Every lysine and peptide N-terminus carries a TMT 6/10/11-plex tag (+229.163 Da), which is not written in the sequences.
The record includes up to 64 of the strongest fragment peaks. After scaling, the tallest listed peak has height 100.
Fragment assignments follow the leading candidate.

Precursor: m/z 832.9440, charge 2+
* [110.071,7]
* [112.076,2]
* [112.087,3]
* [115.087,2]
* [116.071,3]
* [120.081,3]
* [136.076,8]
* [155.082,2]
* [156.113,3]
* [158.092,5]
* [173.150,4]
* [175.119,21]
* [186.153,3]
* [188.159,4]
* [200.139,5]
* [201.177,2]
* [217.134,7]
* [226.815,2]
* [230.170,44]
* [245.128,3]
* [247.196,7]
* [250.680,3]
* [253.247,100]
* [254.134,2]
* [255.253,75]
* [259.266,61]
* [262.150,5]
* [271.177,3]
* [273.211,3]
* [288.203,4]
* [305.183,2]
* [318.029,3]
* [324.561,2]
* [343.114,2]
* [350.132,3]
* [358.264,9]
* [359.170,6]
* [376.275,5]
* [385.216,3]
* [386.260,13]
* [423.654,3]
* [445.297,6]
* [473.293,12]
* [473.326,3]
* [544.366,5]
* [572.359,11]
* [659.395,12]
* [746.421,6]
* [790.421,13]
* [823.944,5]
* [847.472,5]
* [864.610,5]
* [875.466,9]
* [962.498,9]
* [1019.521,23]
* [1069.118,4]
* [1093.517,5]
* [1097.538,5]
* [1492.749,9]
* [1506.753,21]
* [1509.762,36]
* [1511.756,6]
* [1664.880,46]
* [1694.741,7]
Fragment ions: imm. R-NH3 = 112.087, imm. F = 120.081, y(1)-NH3 = 158.092, y(1) = 175.119, whole tag = 230.170, y(2)-NH3 = 271.177, y(2) = 288.203, y(3)-NH3 = 385.216, b(1) = 386.260, a(2) = 445.297, b(2) = 473.293, a(3) = 544.366, b(3) = 572.359, b(4) = 659.395, b(5) = 746.421, y(7) = 790.421, p-H2O++ = 823.944, a(6) = 847.472, b(6) = 875.466, b(7) = 962.498, b(8) = 1019.521, y(10) = 1093.517, p = 1664.880
Interpretation: RSVSSESGPFNLR, 90%
Monoisotopic mass: 1663.8845 Da | Matched intensity: 37% | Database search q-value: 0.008 | Protein: Vicilin, 14 kDa component (P02856) | Position in protein: 33-45 | Protein's organism: Pisum sativum | Measured neutral mass: 1663.873 Da | Order not fixed by the main ion series: P9-N11

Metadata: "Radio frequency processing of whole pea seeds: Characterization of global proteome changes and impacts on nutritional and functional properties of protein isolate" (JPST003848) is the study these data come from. Species: Lathyrus oleraceus subsp. oleraceus. Yellow pea seeds were treated with radio frequency processing and the protein isolate was analysed by TMT-labelled global proteomics. Runs are fractions of two TMT plexes; the mixed conditions are labelled within each run. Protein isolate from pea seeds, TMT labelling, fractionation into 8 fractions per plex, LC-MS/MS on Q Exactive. Sample details: material: seed protein isolate. Peptides were generated by digestion with trypsin. Acquisition instrument: Q Exactive.